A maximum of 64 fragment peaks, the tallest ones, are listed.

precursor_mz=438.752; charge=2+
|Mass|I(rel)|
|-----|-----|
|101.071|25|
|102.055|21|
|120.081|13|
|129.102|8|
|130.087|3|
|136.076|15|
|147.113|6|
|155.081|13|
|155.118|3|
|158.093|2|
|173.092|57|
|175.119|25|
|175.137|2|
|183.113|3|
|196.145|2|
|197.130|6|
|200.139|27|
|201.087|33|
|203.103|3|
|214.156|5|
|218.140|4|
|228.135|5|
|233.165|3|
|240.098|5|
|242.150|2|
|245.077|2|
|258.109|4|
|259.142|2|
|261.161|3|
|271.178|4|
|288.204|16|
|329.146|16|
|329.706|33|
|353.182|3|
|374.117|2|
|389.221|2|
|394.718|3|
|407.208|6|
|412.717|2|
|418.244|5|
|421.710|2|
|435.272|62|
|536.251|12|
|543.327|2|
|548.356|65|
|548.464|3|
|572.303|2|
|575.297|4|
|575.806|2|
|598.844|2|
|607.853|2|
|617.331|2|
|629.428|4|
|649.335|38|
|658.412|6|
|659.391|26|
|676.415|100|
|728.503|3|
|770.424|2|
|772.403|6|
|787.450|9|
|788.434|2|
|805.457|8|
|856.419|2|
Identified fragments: y(1) = 175.12 | y(2) = 288.20 | y(3) = 435.27 | y(4) = 548.36 | y(5) = 676.42 | y(6) = 805.46 | b(2) = 201.09 | b(3) = 329.15 | y(1)-NH3 = 158.09 | y(2)-NH3 = 271.18 | y(3)-NH3 = 418.24 | y(5)-NH3 = 659.39 | y(6)-H2O = 787.45 | y(6)-NH3 = 788.43 | y(6)-NH3^2 = 394.72 | a(2) = 173.09 | internal QI-CO = 214.16 | internal IF-CO = 233.17 | internal EQ-H2O = 240.10 | internal QI = 242.15 | internal EQ = 258.11 | internal IF = 261.16 | internal QIF = 389.22 | imm Q = 101.07 | imm E = 102.06 | imm F = 120.08
Possible sequences: {"AEQIFLR": "99%"}
Modified residues: none
Formula: C40H65N11O11
Explained intensity: 68%
Bonds covered: 6 of 6
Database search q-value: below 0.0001
Protein: TonB-dependent receptor (Celly_3126, F0RDY8)
Position in protein: 150-156
Taxon: Cellulophaga lytica
Observed mass: 875.489 Da

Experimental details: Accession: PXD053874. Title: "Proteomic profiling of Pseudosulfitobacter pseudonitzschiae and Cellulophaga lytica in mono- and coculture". Species in the dataset: Cellulophaga lytica and Pseudosulfitobacter pseudonitzschiae. The sample: material: cells from agar colonies; medium: RMAR agar (1.2% agar). The enzyme used for digestion was trypsin. MS instrument: Orbitrap Exploris 480 | fragmentation: HCD.